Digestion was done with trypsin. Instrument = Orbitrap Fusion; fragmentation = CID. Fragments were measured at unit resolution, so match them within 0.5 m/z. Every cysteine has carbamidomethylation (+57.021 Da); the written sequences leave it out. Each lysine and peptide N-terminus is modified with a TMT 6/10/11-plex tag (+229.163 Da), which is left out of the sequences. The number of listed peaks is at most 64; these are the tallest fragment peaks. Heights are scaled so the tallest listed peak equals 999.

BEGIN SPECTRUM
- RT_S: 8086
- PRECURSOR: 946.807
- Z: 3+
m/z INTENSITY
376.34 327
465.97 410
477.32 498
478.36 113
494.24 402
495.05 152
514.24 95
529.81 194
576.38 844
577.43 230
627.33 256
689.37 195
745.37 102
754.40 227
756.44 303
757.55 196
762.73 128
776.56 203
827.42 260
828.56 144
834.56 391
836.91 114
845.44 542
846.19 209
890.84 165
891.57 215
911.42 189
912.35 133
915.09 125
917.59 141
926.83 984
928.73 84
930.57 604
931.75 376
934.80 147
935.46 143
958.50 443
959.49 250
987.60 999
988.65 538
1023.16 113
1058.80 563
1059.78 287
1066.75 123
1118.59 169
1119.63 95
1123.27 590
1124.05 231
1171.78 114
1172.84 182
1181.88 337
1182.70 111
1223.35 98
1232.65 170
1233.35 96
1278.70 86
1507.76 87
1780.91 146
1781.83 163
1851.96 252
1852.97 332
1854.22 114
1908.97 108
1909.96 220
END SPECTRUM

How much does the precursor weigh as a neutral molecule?
Mass (neutral) 2837.399 Da, computed as (m/z − 1.00728) × 3.

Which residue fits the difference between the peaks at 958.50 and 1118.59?
Subtraction gives 160.09, which matches the residue mass of cysteine (C) with carbamidomethylation (160.03).

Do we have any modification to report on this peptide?
No, there is none to report.

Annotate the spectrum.
y1 at 376.34 | y2 at 477.32 | y3 at 576.38 | y4 at 689.37 | y5 at 776.56 | y7 at 930.57 | y7(2+) at 465.97 | y8 at 987.60 | y8(2+) at 494.24 | y9 at 1058.80 | y9(2+) at 529.81 | y10 at 1171.78 | b3 at 514.24 | b4 at 627.33 | b5 at 756.44 | b6 at 827.42 | b7 at 958.50 | b8 at 1118.59 | b9 at 1278.70 | b12 at 1507.76 | b12(2+) at 754.40 | b13(2+) at 834.56 | b14 at 1780.91 | b14(2+) at 890.84 | b15(2+) at 926.83 | b16 at 1908.97 | b21(2+) at 1181.88 | b12-H2O(2+) at 745.37 | b15-H2O(2+) at 917.59 | b18-H2O(2+) at 1023.16 | b19-H2O(2+) at 1066.75 | b20-H2O(2+) at 1123.27 | b22-H2O(2+) at 1223.35 | y2 iso1 at 478.36 | y3 iso1 at 577.43 | b6 iso1 at 828.56 | y7 iso1 at 931.75 | b7 iso1 at 959.49 | y8 iso1 at 988.65 | y9 iso1 at 1059.78 | b8 iso1 at 1119.63 | b14 iso1 at 1781.83

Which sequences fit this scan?
GNLLEAMCCDGGCIAGPGSIVTK
Assignment confidence: 99%